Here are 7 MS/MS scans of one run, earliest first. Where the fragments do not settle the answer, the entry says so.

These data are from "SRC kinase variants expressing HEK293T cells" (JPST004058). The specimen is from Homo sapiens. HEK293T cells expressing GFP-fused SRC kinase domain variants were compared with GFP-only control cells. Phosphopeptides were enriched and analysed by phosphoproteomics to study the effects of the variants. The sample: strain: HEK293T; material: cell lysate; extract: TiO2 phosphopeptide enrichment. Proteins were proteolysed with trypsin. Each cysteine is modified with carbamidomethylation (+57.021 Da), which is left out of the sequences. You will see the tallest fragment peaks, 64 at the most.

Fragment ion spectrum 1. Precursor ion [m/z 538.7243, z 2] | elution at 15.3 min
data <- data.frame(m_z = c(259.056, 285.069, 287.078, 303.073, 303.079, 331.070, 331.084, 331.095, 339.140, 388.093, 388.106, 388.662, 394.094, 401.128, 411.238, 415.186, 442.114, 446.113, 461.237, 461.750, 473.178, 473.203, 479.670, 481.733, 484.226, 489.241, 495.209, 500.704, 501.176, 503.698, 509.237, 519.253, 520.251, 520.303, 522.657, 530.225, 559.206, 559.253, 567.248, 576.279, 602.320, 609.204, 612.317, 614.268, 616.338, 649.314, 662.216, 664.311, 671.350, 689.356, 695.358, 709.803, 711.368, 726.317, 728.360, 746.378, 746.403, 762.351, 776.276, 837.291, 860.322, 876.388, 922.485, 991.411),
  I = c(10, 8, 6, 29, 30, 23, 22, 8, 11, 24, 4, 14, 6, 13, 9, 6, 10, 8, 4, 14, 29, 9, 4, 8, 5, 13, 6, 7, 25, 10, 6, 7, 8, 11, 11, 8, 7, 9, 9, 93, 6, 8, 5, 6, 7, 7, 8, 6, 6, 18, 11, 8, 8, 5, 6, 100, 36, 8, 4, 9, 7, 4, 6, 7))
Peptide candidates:
* SY[Phospho]GLGSEQR (prob. 0.99)
Monoisotopic mass: 1075.4336 Da | Error: +0.5 ppm | Matched intensity: 45%
Peak annotations: 303.073 a2; 331.070 b2; 388.093 b3; 473.178 a4; 495.209 y8^2; 501.176 b4; 519.253 y4; 559.253 y5-17; 576.279 y5; 671.350 y6-18; 689.356 y6; 728.360 y7-18; 746.378 y7

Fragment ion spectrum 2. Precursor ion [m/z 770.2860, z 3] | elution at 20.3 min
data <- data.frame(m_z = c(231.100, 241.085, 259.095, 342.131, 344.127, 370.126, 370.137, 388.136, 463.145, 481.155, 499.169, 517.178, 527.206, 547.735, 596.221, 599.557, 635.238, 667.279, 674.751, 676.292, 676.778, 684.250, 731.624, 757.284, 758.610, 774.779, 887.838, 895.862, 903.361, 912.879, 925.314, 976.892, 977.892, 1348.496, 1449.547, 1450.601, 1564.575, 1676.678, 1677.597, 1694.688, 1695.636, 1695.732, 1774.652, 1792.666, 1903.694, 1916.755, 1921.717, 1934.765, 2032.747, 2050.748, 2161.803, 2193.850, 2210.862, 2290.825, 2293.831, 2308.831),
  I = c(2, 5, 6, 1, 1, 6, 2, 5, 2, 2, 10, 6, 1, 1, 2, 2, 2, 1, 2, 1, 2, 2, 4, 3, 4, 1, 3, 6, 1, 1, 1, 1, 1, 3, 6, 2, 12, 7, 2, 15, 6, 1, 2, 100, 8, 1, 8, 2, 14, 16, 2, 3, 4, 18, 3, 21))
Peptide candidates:
* EEEEPMDTSS[Phospho]VTHTEHY[Phospho]K (prob. 0.50)
* EEEEPMDTS[Phospho]SVTHTEHY[Phospho]K (prob. 0.40)
Peak annotations under the best match: 231.100 a2; 241.085 b2-18; 259.095 b2; 344.127 internal-PMD; 370.126 b3-18; 388.136 b3; 499.169 b4-18; 517.178 b4; 527.206 y3; 547.735 y8^2; 596.221 b5-18; 674.751 y10^2; 676.292 y11-98^2; 757.284 y5; 887.838 y14-18^2; 976.892 y16-98^2; 1348.496 y10; 1449.547 y11; 1564.575 y12; 1677.597 y13-18; 1694.688 y14-98; 1695.636 y13; 1774.652 y14-18; 1792.666 y14; 1903.694 y15-18; 1921.717 y15; 2032.747 y16-18; 2050.748 y16; 2161.803 y17-18; 2308.831 parent

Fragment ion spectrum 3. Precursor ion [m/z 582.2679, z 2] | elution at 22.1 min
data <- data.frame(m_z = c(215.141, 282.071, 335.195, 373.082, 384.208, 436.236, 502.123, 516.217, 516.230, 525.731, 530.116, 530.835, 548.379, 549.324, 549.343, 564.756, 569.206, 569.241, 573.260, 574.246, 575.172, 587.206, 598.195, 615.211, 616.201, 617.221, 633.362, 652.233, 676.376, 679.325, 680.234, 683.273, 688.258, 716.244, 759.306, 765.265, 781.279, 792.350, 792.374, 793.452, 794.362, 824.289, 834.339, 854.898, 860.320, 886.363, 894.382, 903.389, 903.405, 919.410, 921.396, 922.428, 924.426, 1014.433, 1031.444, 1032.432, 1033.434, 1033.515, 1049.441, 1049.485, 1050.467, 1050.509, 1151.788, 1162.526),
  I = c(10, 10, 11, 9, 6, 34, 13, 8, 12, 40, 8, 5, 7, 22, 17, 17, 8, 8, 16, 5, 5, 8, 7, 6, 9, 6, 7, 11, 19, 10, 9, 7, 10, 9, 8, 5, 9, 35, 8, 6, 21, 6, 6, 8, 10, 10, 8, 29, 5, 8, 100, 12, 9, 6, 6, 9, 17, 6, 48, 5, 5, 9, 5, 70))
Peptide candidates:
* LEEY[Phospho]ITTSK (prob. 0.99)
Monoisotopic mass: 1162.5159 Da | Error: +4.6 ppm | Matched intensity: 37% | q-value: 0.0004
Peak annotations: 215.141 a2; 335.195 y3; 436.236 y4; 502.123 internal-EEY[Phospho]; 525.731 y8^2; 549.324 y5; 573.260 parent-18^2; 615.211 b4; 792.350 y6; 903.389 y7-18; 921.396 y7; 1032.432 y8-18

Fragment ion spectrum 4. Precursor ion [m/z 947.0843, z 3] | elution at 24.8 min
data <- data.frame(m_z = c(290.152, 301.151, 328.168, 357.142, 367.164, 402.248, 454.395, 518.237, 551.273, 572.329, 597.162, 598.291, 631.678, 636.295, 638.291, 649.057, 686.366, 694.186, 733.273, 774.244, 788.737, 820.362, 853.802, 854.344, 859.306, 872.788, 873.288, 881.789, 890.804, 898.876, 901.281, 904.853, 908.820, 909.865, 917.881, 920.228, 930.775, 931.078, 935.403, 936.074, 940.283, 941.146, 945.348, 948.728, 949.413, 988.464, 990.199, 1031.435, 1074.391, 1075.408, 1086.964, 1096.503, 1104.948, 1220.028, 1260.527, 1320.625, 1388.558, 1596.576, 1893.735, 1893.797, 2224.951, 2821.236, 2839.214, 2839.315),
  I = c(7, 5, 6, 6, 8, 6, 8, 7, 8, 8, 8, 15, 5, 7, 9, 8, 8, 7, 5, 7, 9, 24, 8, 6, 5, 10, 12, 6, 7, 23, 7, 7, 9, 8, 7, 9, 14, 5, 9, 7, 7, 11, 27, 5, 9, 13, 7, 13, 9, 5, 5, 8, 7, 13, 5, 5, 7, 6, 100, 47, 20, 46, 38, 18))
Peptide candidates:
* QATTNVYQVQTGSEY[Phospho]TDTSNHSSLK (prob. 0.25)
* QATTNVYQVQTGSEYTDTSNHS[Phospho]SLK (prob. 0.05)
* QATTNVYQVQTGSEYTDTSNHSS[Phospho]LK (prob. 0.05)
* QATTNVYQVQTGSEYTDTS[Phospho]NHSSLK (prob. 0.05)
* something unlisted (prob. 0.60)
Peak annotations under the best match: 301.151 b3; 598.291 b6-17; 917.881 y16^2; 988.464 y9; 1031.435 y18^2; 2224.951 y19

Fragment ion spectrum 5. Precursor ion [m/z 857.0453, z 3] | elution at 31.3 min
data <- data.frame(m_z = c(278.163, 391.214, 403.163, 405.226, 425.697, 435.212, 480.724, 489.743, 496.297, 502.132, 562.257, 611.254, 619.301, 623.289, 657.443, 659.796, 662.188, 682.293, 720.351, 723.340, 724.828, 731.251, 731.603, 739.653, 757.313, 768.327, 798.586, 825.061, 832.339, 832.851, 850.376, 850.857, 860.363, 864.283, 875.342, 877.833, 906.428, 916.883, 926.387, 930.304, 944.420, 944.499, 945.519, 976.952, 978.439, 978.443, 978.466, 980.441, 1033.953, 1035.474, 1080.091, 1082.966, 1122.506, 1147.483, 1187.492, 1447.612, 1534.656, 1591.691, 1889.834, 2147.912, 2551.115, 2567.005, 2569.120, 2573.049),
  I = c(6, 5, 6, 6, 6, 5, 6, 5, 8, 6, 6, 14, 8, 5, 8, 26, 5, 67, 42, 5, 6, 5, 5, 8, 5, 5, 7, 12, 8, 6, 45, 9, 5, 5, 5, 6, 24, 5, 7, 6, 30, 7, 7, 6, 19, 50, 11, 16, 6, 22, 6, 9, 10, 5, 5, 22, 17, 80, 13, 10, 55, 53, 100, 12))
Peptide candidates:
* RSS[Phospho]TVAPAQPDGAESEWTDVETR (prob. 0.45)
* RS[Phospho]STVAPAQPDGAESEWTDVETR (prob. 0.35)
* RSST[Phospho]VAPAQPDGAESEWTDVETR (prob. 0.15)
Peak annotations under the best match: 403.163 internal-SEW; 425.697 b8^2; 480.724 b9-18^2; 611.254 b5; 619.301 y5; 659.796 b13^2; 682.293 b6; 720.351 y6; 832.339 b16^2; 850.376 b8; 860.363 y15^2; 906.428 y7; 916.883 b17-17^2; 944.420 y17^2; 978.439 b9; 1035.474 y8; 1082.966 b20^2; 1122.506 y9; 1147.483 b21^2; 1447.612 b14; 1534.656 b15; 1591.691 y14; 2147.912 b20-17; 2569.120 parent

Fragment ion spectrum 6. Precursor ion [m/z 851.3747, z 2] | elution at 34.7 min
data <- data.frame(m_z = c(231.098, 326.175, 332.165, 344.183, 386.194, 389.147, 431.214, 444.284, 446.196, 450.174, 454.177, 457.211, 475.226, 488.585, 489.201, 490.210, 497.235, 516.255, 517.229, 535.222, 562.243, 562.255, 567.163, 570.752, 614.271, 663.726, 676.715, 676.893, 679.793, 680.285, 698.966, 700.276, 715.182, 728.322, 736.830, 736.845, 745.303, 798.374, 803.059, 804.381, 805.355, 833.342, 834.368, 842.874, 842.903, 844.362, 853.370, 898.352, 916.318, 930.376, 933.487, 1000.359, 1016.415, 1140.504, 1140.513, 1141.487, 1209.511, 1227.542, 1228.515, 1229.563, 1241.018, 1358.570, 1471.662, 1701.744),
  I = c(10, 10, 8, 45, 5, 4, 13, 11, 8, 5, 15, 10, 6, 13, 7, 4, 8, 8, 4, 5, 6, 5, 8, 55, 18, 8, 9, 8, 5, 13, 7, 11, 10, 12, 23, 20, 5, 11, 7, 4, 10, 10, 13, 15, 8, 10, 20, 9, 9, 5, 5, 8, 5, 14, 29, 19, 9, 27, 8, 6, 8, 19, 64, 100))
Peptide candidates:
* TEIMSPLY[Phospho]QDEAPK (prob. 0.90)
Monoisotopic mass: 1700.7369 Da | Error: -1.2 ppm | Matched intensity: 51% | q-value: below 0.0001
Peak annotations: 231.098 b2; 326.175 b3-18; 332.165 internal-IMS; 344.183 b3; 454.177 internal-PLY[Phospho]; 457.211 b4-18; 475.226 b4; 562.243 y9-17^2; 562.255 b5; 570.752 y9^2; 614.271 y10^2; 679.793 y11^2; 842.874 parent-17^2; 930.376 y7; 1140.504 y9; 1209.511 y10-18; 1227.542 y10; 1358.570 y11; 1471.662 y12; 1701.744 parent

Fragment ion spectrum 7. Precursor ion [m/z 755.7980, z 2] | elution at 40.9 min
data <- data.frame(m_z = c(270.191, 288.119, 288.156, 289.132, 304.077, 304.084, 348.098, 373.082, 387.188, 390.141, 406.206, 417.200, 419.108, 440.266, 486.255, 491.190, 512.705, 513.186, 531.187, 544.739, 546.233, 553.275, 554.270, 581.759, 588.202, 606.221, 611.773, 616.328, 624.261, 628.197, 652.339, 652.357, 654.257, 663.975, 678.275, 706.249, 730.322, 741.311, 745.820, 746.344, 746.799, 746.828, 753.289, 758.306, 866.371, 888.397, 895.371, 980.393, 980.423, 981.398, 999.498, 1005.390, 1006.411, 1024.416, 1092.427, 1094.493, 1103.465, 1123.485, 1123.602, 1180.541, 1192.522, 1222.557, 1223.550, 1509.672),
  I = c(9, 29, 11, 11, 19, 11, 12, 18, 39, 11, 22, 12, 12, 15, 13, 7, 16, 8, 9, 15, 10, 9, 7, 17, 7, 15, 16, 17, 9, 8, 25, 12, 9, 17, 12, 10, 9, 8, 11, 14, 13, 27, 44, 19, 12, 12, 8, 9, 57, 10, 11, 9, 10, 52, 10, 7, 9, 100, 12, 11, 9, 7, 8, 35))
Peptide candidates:
* Y[Phospho]SSLNLFDTY[Phospho]K (prob. 0.65)
* YS[Phospho]SLNLFDTY[Phospho]K (prob. 0.25)
* YSS[Phospho]LNLFDTY[Phospho]K (prob. 0.05)
Peak annotations under the best match: 288.156 internal-SSL; 390.141 y2; 491.190 y3; 531.187 b4; 581.759 y9-18^2; 588.202 y4-18; 606.221 y4; 628.197 b5-17; 730.322 a6; 746.799 parent-18^2; 753.289 y5; 758.306 b6; 866.371 y6; 980.423 y7; 1103.465 b9-18; 1180.541 y9